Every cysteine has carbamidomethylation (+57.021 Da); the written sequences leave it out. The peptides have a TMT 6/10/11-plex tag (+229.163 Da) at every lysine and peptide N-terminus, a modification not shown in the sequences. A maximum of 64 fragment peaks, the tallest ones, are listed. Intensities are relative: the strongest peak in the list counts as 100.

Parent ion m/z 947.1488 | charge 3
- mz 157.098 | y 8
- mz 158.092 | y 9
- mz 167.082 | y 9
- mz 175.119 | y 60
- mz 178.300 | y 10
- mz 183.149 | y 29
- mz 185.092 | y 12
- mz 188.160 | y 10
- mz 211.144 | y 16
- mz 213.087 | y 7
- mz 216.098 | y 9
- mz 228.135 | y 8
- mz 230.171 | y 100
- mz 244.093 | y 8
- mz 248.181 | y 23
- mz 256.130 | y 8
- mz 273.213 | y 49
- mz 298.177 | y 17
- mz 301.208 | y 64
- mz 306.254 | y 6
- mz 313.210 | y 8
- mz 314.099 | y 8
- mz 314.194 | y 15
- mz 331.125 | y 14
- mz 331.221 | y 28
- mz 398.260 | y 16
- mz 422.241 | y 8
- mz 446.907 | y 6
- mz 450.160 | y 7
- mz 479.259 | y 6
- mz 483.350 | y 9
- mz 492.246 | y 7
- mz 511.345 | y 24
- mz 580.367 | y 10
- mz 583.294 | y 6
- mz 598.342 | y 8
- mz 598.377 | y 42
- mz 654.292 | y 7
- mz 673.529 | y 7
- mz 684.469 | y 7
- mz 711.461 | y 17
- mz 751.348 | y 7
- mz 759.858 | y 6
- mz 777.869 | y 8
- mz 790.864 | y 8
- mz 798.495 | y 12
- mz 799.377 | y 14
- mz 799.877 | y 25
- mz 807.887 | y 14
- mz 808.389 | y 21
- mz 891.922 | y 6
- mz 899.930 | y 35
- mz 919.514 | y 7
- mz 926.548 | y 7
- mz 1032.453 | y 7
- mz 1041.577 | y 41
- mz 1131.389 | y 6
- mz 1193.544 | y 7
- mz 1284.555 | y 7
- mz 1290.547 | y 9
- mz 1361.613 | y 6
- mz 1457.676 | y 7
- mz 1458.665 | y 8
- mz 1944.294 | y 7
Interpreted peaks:
175.119 → y1+ +R
331.221 → y2+ +R
1193.544 → y11+
654.292 → y12++ +N
807.887 → y15++ +PPL
899.930 → y17++ +PS
301.208 → b1+ +A
398.260 → b2+ +P
511.345 → b3+ +I
598.377 → b4+ +S
711.461 → b5+ +L
798.495 → b6+ +S
926.548 → b7+ +Q
1041.577 → b8+ +D
158.092 → y1-NH3+
313.210 → y2-H2O+
314.194 → y2-NH3+
583.294 → y5-NH3+
1032.453 → y9-NH3+
1290.547 → y12-NH3+
799.377 → y15-NH3++
580.367 → b4-H2O+
273.213 → a1+
483.350 → a3+
157.098 → internal PS-CO
167.082 → internal PS-H2O
183.149 → internal PI-CO
185.092 → internal PS
211.144 → internal PI
213.087 → internal DP
216.098 → internal SQ
228.135 → internal LN
244.093 → internal QD
298.177 → internal PIS
331.125 → internal SQD
422.241 → internal PPLN
479.259 → internal PPLNG
230.171 → cleaved tag
799.877 → y15-NH3++ isotope
808.389 → y15++ isotope
Likeliest peptide: APISLSQDPSPPLNGSTTSCGPDRR
Confidence: confident
Formula: C115[13C]4H196N35[15N]O42S | Precursor mass error: +4.0 ppm | Bonds covered: 13 of 24 | Observed mass: 2838.425 Da | Residues the ladder does not order: P9-S10, P11-L13, G15-D23

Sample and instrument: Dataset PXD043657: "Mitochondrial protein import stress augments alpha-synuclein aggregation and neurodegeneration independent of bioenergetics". The sample was obtained from Mus musculus. Experimental condition: material: spinal cord, Triton X-100 insoluble fraction; extract: 0.5% Triton X-100 insoluble fraction. The proteins were cleaved with trypsin. MS instrument: Orbitrap Fusion Lumos.